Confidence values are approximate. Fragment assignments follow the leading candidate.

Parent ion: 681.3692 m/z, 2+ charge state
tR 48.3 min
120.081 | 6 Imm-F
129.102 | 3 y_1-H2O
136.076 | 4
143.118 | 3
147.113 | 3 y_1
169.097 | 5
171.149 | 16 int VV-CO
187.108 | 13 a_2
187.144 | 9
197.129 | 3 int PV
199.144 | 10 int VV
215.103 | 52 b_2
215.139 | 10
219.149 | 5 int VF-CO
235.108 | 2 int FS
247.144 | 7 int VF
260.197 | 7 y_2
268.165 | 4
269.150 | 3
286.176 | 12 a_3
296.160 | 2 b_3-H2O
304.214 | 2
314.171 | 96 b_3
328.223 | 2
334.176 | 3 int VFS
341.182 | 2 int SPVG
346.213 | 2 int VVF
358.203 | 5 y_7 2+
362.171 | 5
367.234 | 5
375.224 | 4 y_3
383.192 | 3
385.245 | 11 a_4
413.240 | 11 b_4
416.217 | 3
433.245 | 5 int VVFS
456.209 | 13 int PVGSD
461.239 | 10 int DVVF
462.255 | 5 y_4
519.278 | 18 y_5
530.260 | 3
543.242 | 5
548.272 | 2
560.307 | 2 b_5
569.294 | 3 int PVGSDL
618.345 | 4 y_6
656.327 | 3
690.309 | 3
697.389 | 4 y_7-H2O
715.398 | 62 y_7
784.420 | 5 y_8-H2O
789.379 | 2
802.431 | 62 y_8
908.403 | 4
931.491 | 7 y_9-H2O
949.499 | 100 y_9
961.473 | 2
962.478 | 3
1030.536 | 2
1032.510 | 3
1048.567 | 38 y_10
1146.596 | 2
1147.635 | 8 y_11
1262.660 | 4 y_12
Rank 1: VDVVFSPVGSDLK
Confidence: near certain, 99%
Other candidates: none
Elemental formula: C62H100N14O20
Calculated mass: 1360.7238 Da
Intensity explained: 87%
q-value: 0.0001
Protein match: Hydrogenase small subunit (hoxY, P74021)
Protein's organism: Synechocystis sp.
Neutral mass: 1360.724 Da

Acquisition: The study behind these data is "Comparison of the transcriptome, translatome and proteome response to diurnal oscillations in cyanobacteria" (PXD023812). Sampled organism(s): Synechocystis sp. PCC 6803 substr. GT-I. The proteins had been digested by trypsin. MS/MS on Q Exactive HF, fragmentation by HCD.